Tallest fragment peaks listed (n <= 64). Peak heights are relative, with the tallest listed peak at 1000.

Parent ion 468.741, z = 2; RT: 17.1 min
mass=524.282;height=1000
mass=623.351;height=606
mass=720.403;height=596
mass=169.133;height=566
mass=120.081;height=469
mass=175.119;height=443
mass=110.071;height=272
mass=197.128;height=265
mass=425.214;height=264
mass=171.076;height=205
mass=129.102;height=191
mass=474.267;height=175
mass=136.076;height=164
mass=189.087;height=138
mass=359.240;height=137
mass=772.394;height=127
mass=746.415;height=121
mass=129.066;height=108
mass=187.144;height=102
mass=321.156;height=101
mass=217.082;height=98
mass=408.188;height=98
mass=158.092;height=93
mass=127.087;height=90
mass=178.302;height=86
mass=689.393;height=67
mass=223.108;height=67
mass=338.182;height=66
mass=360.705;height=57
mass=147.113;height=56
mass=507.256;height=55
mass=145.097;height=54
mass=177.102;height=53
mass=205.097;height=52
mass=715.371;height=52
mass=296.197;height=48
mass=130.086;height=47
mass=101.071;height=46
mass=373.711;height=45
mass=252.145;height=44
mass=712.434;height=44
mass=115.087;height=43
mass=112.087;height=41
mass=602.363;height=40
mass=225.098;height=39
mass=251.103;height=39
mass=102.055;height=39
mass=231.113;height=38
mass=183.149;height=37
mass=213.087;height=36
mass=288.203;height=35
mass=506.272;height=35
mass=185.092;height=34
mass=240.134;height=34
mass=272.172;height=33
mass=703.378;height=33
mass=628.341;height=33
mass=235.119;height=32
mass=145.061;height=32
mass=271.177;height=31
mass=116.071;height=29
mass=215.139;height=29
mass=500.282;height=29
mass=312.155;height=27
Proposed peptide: TDPVVSYR (confidence 0.99)
Modifications: none | Theoretical neutral mass: 935.4712 Da | Share of listed intensity explained: 61% | Cleavages seen: 6 of 7 | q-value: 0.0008 | Observed mass: 935.467 Da
What each peak is: 112.087 [imm. R-NH3], 136.076 [imm. Y], 158.092 [y1-NH3], 169.133 [int(PV-CO)], 175.119 [y1], 185.092 [int(DP-CO)], 189.087 [a2], 197.128 [int(PV)], 213.087 [int(DP)], 217.082 [b2], 223.108 [int(SY-CO)], 251.103 [int(SY)], 296.197 [int(PVV)], 312.155 [int(DPV)], 321.156 [y2-NH3], 338.182 [y2], 360.705 [y6++], 408.188 [y3-NH3], 425.214 [y3], 506.272 [y4-H2O], 507.256 [y4-NH3], 524.282 [y4], 623.351 [y5], 703.378 [y6-NH3], 720.403 [y6]

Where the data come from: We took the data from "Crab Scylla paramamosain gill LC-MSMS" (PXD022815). The analysed material came from Scylla paramamosain. Digest: trypsin. Acquisition: HCD on Orbitrap Fusion Lumos.